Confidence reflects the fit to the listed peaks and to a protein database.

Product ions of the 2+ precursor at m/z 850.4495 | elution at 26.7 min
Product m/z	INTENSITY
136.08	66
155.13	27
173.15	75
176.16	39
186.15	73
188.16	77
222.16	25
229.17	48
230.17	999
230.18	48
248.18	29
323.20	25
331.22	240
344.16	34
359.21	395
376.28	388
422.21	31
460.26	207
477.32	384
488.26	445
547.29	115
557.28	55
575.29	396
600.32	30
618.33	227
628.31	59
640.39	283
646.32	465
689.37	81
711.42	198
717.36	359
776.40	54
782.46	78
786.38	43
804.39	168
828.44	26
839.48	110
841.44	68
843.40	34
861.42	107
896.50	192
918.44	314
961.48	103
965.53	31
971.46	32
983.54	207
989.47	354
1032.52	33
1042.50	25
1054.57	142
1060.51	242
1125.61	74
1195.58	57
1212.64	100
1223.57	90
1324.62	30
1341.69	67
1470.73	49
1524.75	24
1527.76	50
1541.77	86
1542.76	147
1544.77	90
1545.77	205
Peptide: (+229.16)-EESAASGGAAYTK(+229.16)
Confidence in the match: confident, 99%
Could also be: none
Molecular formula: C67[13C]8H120N16[15N]2O26 | Theoretical neutral mass: 1698.8830 Da | Mass error: +0.8 ppm | Share of listed intensity explained: 87% | Bond coverage: 12 of 12 | Taxon: Homo sapiens | Neutral mass: 1698.884 Da | Residues whose order the peaks leave open: none
Peak labels:
136.08: imm Y
230.17: whole tag
331.22: a1
359.21: b1
376.28: y1
460.26: a2
477.32: y2
488.26: b2
547.29: a3
557.28: b3-H2O
575.29: b3
618.33: a4
628.31: b4-H2O
640.39: y3
646.32: b4
689.37: a5
711.42: y4
717.36: b5
776.40: a6
782.46: y5
786.38: b6-H2O
804.39: b6
839.48: y6
841.44: parent-H2O++
843.40: b7-H2O
861.42: b7
896.50: y7
918.44: b8
961.48: a9
965.53: y8-H2O
971.46: b9-H2O
983.54: y8
989.47: b9
1032.52: a10
1042.50: b10-H2O
1054.57: y9
1060.51: b10
1125.61: y10
1195.58: a11
1212.64: y11
1223.57: b11
1324.62: b12
1341.69: y12

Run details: Source organism: Homo sapiens. Recorded for this sample: run type: fraction series; material: cells; fraction: 2. Proteins were proteolysed with trypsin. Mass spectrometer Q Exactive HF, fragmentation HCD.